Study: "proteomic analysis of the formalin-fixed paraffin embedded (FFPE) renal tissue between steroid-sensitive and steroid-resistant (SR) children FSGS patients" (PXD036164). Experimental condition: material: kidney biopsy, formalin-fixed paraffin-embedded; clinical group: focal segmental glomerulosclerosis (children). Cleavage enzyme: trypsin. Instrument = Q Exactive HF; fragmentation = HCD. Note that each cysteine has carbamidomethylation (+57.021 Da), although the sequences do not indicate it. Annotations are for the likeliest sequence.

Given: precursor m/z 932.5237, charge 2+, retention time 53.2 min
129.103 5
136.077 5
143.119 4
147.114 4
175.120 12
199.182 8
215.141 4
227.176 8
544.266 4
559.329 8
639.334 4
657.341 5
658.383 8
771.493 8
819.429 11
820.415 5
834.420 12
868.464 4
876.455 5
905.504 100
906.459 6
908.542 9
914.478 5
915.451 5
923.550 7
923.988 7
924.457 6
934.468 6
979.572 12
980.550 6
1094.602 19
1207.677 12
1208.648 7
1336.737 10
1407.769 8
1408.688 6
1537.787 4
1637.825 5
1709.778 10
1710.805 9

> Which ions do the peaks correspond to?
175.12 -> y1 | 559.33 -> y5 | 658.38 -> y6 | 908.54 -> y8 | 979.57 -> y9 | 1094.60 -> y10 | 1207.68 -> y11 | 1336.74 -> y12 | 1407.77 -> y13 | 1637.83 -> y15 | 819.43 -> y15^2 | 227.18 -> b2 | 657.34 -> b6 | 639.33 -> b6-H2O | 199.18 -> a2 | 923.99 -> prec-NH3^2

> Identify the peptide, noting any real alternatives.
ILTEAEIDAHLVALAER
P(correct): 99%

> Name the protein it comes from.
Proteasome subunit alpha type-6 (PSMA6, P60900), residues 229 to 245.

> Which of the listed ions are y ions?
y1, y5, y6, y8, y9, y10, y11, y12, y13 and y15.

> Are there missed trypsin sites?
No missed cleavages.

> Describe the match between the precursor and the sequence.
The theoretical m/z is 932.5124, which gives an error of +12.2 ppm.